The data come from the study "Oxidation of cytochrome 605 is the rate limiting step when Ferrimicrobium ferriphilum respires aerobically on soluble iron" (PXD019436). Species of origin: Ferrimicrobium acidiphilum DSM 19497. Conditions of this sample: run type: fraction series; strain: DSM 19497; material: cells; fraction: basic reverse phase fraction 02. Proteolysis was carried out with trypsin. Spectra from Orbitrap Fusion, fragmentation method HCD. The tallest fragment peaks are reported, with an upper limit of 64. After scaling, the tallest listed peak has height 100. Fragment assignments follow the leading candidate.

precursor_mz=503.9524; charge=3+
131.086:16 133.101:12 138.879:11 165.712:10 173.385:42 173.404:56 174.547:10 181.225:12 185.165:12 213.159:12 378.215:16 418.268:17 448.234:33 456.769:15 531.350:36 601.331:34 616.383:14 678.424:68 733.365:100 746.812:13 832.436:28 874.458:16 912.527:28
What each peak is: 733.37 is b7+ | 678.42 is y6+ | 531.35 is y5+ | 448.23 is b4+ | 832.44 is b8+ | 418.27 is y4+
Putative peptide: RYAGIGDVFIATVK 90%
Calculated mass: 1508.8351 Da | Precursor error: +0.2 ppm | Share of listed intensity explained: 46% | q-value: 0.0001 | Taxon: Ferrimicrobium acidiphilum | Neutral mass: 1508.835 Da | Order not shown by the fragments: R1-G4, I5-D7, A11-K14